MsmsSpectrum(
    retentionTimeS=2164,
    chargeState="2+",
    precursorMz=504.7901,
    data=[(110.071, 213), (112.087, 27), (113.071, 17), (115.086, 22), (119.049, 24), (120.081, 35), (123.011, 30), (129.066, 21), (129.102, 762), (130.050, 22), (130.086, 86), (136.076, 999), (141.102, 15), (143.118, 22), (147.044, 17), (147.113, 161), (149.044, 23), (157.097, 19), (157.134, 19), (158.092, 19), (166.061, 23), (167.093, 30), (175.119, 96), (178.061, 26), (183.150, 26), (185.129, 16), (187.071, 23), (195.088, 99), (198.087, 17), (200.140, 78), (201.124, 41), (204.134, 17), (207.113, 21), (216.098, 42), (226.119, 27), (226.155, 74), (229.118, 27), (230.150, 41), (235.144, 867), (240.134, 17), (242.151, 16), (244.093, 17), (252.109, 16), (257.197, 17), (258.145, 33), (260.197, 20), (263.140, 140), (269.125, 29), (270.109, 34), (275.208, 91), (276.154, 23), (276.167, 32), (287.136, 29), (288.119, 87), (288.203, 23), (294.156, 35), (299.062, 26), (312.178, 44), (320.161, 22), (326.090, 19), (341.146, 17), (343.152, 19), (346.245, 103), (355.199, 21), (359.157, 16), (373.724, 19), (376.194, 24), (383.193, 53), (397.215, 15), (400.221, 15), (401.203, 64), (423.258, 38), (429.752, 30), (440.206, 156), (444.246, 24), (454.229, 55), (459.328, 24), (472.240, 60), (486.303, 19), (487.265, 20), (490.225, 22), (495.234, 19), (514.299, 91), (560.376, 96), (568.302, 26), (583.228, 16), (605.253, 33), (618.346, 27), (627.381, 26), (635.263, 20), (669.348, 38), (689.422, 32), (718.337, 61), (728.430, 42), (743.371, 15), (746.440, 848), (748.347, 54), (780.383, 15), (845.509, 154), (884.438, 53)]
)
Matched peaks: 129.102 -> y(1)-H2O; 130.086 -> y(1)-NH3; 136.076 -> imm(Y); 147.113 -> y(1); 157.097 -> int VG; 157.134 -> int IA-CO; 185.129 -> int IA; 187.071 -> int GE; 200.140 -> int AK; 235.144 -> a(2); 257.197 -> y(2)-H2O; 263.140 -> b(2); 270.109 -> int GET-H2O; 275.208 -> y(2); 288.119 -> int GET; 320.161 -> b(3); 346.245 -> y(3); 373.724 -> y(7)²⁺; 401.203 -> int GETI; 423.258 -> y(8)²⁺; 459.328 -> y(4); 560.376 -> y(5); 689.422 -> y(6); 728.430 -> y(7)-H2O; 746.440 -> y(7); 845.509 -> y(8)
Peptide: YVGETIAKK (confidence 0.99)
Elemental formula: C46H77N11O14 | Error: +0.5 ppm | Matched intensity: 65% | Backbone bonds with an ion: 8 of 8 | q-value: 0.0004 | Measured neutral mass: 1007.566 Da | Stretches of unproven order: none

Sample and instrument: enzyme=trypsin. Acquisition details: instrument Orbitrap Exploris 480, fragmentation HCD.